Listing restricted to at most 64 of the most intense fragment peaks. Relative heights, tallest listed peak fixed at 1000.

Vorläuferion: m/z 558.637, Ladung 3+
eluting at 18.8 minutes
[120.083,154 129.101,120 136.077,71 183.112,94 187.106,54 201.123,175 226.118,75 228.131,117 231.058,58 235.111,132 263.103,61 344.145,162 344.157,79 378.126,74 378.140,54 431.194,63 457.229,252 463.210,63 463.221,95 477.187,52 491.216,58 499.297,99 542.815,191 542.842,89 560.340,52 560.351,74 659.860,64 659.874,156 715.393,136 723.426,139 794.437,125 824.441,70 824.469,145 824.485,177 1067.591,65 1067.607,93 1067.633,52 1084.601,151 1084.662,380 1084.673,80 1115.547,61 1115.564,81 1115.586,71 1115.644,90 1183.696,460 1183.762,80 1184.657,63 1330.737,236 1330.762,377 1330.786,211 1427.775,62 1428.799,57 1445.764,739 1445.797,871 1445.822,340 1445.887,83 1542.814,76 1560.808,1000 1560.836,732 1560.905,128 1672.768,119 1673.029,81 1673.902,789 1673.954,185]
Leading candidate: IDDFVSGVPRAARTLG
Conf.: 90%
PTMs: none
Matched intensity: 43%
Cleavages seen: 6 of 15
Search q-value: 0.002
Protein's organism: Homo sapiens
Ions assigned: y10^2 499.297, y11 +S 1084.601, y11^2 542.815, y12 +V 1183.696, y13 +F 1330.762, y14 +D 1445.797, y15 +D 1560.808, b3 +IDD 344.145, b4 +F 491.216, y8-17 824.469, y11-17 1067.591, y14-18 1427.775, y15-18 1542.814, a2 201.123, a4 463.221, p 1673.902, imm. F 120.083

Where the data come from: Sample species: Homo sapiens. Sample details: run type: fraction series; strain: IHW09090; material: HLA-homozygous B lymphoblastoid cells; medium: RPMI with 15% fetal bovine serum and sodium pyruvate; extract: HLA-DQ-bound peptides (SPVL3 antibody affinity eluate); fraction: RP-HPLC fraction 21. Peptides analyzed as is, no protease digest. The instrument used was TripleTOF 5600.